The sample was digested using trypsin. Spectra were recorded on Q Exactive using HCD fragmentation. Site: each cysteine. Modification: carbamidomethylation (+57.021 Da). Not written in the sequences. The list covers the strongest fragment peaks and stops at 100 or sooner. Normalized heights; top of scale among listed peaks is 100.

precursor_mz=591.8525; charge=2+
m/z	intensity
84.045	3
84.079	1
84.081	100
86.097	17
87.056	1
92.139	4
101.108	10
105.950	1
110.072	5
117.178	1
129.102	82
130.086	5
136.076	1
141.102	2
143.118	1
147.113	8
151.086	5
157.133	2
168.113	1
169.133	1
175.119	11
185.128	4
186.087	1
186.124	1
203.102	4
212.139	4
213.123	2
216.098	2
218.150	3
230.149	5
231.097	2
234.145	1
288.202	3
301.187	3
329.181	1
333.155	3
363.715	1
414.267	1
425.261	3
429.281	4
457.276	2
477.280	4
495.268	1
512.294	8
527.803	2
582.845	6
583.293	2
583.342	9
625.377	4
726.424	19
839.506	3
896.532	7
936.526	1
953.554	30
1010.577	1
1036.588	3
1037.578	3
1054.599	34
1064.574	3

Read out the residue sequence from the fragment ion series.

Taking the precursor at m/z 591.8525 with its charge of 2+, we get a neutral mass of 1181.690 Da.

For the y series, read from the C-terminus and start from water plus a proton (19.018):
y1 175.119: +156.101 = R
y2 288.202: +113.083 = L/I
y3 425.261: +137.059 = H
y4 512.294: +87.033 = S
y5 625.377: +113.083 = L/I
y6 726.424: +101.047 = T
y7 839.506: +113.082 = L/I
y8 896.532: +57.026 = G
y9 953.554: +57.022 = G
y10 1054.599: +101.045 = T
Taking the last y ion from MH+ leaves 128.10 = K

Reading from the N-terminal end, the b series starts at a proton (1.007):
b2 230.149: +229.142 = a gap that could be K + T
b? 457.276: +227.127 = a gap that could be A + R, or L/I + N, or Q + V

KTGGITISHLR, calculated mass 1181.688 Da, is the peptide that was matched. Note that the steps do not separate L from I.

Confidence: 99%
Peak assignments: K-NH3 immonium (84.081) | L/I immonium (86.097) | a1 (101.108) | H immonium (110.072) | y1 (175.119) | b2-H2O (212.139) | b2-NH3 (213.123) | TGG internal (216.098) | b2 (230.149) | y2 (288.202) | TGGI internal (329.181) | y6++ (363.715) | y3 (425.261) | a5 (429.281) | b5 (457.276) | y9++ (477.280) | y4-NH3 (495.268) | y4 (512.294) | y10++ (527.803) | parent-H2O++ (582.845) | parent-NH3++ (583.342) | y5 (625.377) | y6 (726.424) | y7 (839.506) | y8 (896.532) | y9-NH3 (936.526) | y9 (953.554) | y10-H2O (1036.588) | y10-NH3 (1037.578) | y10 (1054.599)